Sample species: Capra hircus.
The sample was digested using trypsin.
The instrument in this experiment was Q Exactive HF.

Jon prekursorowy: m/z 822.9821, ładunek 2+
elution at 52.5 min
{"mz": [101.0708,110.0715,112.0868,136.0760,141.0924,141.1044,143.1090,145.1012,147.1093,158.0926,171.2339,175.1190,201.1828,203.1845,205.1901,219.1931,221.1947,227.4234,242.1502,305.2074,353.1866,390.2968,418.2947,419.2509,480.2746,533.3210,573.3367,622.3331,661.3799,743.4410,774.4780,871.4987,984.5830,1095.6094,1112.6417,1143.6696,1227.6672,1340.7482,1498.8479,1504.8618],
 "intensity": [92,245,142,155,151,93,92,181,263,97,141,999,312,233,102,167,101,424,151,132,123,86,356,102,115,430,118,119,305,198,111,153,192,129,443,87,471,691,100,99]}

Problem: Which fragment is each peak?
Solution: imm(Q) at 101.0708, imm(R-NH3) at 112.0868, y(1)-NH3 at 158.0926, y(1) at 175.1190, internal QL at 242.1502, a(1) at 390.2968, b(1) at 418.2947, b(2) at 533.3210, y(5) at 573.3367, b(3) at 661.3799, y(7) at 743.4410, y(8) at 871.4987, y(9) at 984.5830, y(10)-NH3 at 1095.6094, y(10) at 1112.6417, b(8) at 1143.6696, y(11) at 1227.6672

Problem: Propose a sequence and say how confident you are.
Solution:
* [iTRAQ8plex]-LDQLQGLALVDR (99%)

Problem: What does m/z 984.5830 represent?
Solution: It is y(9) at m/z 984.5830: the last 9 residues (LQGLALVDR), charge 1+.

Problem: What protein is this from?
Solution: Sister chromatid cohesion protein DCC1 (DSCC1, A0A452EL25), residues 299 to 310 (not unique: other genes encoding it, 2).